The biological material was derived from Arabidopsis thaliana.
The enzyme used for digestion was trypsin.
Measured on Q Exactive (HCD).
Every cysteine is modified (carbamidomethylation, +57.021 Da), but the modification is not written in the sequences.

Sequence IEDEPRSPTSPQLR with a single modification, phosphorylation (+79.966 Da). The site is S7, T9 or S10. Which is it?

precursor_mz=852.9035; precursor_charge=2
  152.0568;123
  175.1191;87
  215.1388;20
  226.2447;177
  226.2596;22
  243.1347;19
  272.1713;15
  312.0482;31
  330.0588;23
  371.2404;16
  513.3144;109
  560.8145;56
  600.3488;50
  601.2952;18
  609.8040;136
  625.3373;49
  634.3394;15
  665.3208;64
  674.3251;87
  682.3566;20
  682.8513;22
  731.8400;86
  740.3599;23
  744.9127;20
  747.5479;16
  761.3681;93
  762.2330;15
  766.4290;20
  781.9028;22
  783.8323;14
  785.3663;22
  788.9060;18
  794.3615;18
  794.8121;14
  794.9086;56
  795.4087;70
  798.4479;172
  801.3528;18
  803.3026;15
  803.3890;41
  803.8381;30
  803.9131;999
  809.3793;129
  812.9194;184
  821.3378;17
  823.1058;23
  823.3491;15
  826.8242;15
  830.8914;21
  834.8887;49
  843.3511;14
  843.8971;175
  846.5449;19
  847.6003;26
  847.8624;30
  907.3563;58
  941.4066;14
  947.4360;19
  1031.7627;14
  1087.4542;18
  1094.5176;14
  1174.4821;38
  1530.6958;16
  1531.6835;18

When tested against y7 at 798.4479 and b7 at 907.3563, the placement at S7 holds and the placement at T9 does not. y5 at 600.3488, y7 at 798.4479 and b7 at 907.3563: consistent with S7, not with S10. It is on S7, making the peptide IEDEPRS[+79.9663]PTSPQLR.

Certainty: 99%
Fragment matches: 175.1191 y1 | 215.1388 a2 | 243.1347 b2 | 513.3144 y4 | 560.8145 y10-98^2 | 600.3488 y5 | 601.2952 y10-17^2 | 609.8040 y10^2 | 625.3373 y11-98^2 | 665.3208 y11-18^2 | 674.3251 y11^2 | 682.8513 y12-98^2 | 731.8400 y12^2 | 740.3599 b6 | 798.4479 y7 | 803.9131 precursor-98^2 | 809.3793 b7-98 | 843.8971 precursor-18^2 | 907.3563 b7 | 947.4360 y8-18 | 1087.4542 b9-18 | 1094.5176 b10-98 | 1174.4821 b10-18 | 1530.6958 b13